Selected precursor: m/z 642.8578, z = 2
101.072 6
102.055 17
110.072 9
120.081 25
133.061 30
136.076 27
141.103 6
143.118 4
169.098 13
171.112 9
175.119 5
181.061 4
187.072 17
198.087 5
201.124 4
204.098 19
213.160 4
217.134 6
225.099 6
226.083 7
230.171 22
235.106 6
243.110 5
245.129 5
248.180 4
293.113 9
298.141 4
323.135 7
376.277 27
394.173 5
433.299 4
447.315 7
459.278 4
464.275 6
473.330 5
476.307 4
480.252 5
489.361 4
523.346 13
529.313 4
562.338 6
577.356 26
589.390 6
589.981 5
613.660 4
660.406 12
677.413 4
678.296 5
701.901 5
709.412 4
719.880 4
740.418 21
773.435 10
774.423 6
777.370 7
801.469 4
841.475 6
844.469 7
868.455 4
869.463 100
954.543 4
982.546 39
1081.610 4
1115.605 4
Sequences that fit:
1. (tmt)-SFLYEIVAN: almost certain
Molecular formula: C58[13C]4H94N11[15N]O17
Calculated monoisotopic mass: 1283.6964 Da
Share of listed intensity explained: 56%
Bond coverage: 7 of 8
Protein's organism: Rattus norvegicus
Neutral mass: 1283.701 Da
Fragment ions:
101.072 6 unassigned
102.055 17 Imm-E
110.072 9 unassigned
120.081 25 Imm-F
133.061 30 y1
136.076 27 Imm-Y
141.103 6 unassigned
143.118 4 internal VA-CO
169.098 13 unassigned
171.112 9 internal VA
175.119 5 unassigned
181.061 4 unassigned
187.072 17 y2-NH3
198.087 5 unassigned
201.124 4 unassigned
204.098 19 y2
213.160 4 internal IV
217.134 6 unassigned
225.099 6 unassigned
226.083 7 unassigned
230.171 22 whole tag
235.106 6 unassigned
243.110 5 unassigned
245.129 5 unassigned
248.180 4 unassigned
293.113 9 internal YE
298.141 4 unassigned
323.135 7 unassigned
376.277 27 unassigned
394.173 5 unassigned
433.299 4 unassigned
447.315 7 unassigned
459.278 4 unassigned
464.275 6 b2
473.330 5 unassigned
476.307 4 unassigned
480.252 5 unassigned
489.361 4 unassigned
523.346 13 unassigned
529.313 4 unassigned
562.338 6 unassigned
577.356 26 b3
589.390 6 unassigned
589.981 5 unassigned
613.660 4 unassigned
660.406 12 unassigned
677.413 4 unassigned
678.296 5 unassigned
701.901 5 unassigned
709.412 4 unassigned
719.880 4 unassigned
740.418 21 b4
773.435 10 unassigned
774.423 6 unassigned
777.370 7 unassigned
801.469 4 unassigned
841.475 6 unassigned
844.469 7 unassigned
868.455 4 unassigned
869.463 100 b5
954.543 4 unassigned
982.546 39 b6
1081.610 4 b7
1115.605 4 unassigned

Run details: The specimen is from Rattus norvegicus. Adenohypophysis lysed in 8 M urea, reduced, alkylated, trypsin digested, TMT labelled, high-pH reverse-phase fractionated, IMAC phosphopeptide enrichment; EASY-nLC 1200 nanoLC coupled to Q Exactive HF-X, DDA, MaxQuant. Conditions of this sample: material: adenohypophysis; multiplexed conditions: negative control and GnRH (gonadorelin) treated. Proteins were cut into peptides with trypsin. Fragmentation used: HCD.